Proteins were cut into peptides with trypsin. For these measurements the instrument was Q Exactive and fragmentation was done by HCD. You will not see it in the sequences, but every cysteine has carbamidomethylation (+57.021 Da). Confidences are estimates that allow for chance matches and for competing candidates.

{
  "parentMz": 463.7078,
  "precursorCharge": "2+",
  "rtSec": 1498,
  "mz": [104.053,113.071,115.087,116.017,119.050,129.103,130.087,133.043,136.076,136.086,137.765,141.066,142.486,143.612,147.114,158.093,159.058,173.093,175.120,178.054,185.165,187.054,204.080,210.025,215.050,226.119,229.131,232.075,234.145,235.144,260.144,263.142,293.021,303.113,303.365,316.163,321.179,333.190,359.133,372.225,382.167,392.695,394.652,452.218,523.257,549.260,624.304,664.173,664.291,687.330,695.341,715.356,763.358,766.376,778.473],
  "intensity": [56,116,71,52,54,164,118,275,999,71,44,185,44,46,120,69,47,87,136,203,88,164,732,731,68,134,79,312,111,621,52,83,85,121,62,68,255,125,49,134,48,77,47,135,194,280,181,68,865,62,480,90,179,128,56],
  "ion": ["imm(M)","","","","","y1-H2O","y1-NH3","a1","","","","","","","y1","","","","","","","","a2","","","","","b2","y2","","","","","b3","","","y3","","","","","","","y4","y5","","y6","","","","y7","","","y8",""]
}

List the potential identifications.
CAATAMSSK
Probability correct: 0.99

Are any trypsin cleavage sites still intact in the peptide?
Zero missed sites.

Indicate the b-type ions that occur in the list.
b2 and b3.

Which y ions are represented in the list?
y1, y2, y3, y4, y5, y6, y7 and y8.

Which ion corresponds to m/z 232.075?
Identity of m/z 232.075: b2 - the first 2 residues (CA), charge 1+.